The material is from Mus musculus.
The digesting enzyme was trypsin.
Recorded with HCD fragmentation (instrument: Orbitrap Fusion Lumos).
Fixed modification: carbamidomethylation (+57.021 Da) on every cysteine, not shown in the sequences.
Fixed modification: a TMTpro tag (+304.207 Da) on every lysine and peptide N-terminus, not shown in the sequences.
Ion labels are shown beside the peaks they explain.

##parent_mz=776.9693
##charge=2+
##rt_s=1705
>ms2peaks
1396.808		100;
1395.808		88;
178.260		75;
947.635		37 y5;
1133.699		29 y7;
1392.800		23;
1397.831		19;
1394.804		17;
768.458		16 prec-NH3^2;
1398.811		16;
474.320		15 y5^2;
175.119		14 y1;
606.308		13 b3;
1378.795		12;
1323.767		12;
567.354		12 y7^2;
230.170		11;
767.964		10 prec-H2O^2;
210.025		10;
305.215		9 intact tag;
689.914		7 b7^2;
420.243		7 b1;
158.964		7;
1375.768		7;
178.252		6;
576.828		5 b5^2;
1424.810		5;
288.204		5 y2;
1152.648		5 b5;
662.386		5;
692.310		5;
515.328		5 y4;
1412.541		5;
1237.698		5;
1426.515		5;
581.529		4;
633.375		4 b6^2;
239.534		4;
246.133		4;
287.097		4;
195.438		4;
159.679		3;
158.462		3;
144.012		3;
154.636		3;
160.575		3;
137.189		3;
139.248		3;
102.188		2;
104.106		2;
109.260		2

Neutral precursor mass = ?
From (m/z − 1.00728) × 2 we get 1551.924 Da.

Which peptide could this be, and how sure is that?
1. DADKNIIR (0.99)

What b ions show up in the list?
b1, b3, b5, b6 and b7.